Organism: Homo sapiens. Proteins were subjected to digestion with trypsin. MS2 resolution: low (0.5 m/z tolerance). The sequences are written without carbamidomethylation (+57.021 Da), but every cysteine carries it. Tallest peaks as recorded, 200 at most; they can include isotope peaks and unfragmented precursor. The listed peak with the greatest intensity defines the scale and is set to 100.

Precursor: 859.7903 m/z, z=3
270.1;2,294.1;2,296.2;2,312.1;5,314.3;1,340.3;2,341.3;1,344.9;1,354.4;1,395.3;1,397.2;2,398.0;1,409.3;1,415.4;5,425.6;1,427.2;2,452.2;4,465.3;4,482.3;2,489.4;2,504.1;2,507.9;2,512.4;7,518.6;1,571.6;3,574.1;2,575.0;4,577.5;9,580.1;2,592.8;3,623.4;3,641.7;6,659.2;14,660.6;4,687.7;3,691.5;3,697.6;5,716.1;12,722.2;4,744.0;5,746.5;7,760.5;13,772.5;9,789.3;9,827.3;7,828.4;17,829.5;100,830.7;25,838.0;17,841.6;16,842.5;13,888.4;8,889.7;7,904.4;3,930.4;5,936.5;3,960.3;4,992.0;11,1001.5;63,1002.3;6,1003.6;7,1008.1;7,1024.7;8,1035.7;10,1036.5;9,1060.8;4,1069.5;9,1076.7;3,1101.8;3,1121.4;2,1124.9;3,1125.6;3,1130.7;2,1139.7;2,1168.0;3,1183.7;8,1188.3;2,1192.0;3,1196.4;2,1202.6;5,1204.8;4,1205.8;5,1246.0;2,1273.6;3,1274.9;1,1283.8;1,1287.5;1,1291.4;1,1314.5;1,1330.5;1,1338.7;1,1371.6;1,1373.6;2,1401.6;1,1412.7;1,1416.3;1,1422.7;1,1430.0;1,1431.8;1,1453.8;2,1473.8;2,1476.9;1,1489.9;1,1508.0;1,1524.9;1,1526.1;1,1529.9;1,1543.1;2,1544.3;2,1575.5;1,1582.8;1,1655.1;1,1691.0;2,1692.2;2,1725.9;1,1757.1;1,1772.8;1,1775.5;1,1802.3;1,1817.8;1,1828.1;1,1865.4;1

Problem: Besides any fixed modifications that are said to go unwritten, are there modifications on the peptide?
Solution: None to report.

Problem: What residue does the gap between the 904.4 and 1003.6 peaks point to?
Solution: The interval measures 99.2 and matches valine (V), residue mass 99.1.

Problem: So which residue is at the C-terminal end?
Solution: R (arginine).

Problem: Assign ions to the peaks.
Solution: y4 512.4; y5 +F 659.2; y6 +T 760.5; y8 +FQ 1035.7; y11(2+) +PQL 687.7; y18(2+) 1001.5; y19(2+) +H 1069.5; y21(3+) +VQ 789.3; b5 577.5; b8 +PET 904.4; b9 +V 1003.6; b12 +GSG 1204.8; b18(2+) 960.3; y15-18(2+) 828.4; y18-18(2+) 992.0; b19-18(2+) 1024.7; y16(2+) or y7 888.4

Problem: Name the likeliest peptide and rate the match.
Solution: VIVQHPETVGSGPQLFQTFTVHR [99%]

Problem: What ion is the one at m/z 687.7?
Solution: For m/z 687.7, the assignment is y11(2+): the last 11 residues (PQLFQTFTVHR), charge 2+.

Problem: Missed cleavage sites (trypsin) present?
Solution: It has none.

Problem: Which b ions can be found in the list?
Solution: b5, b8, b9, b12 and b18.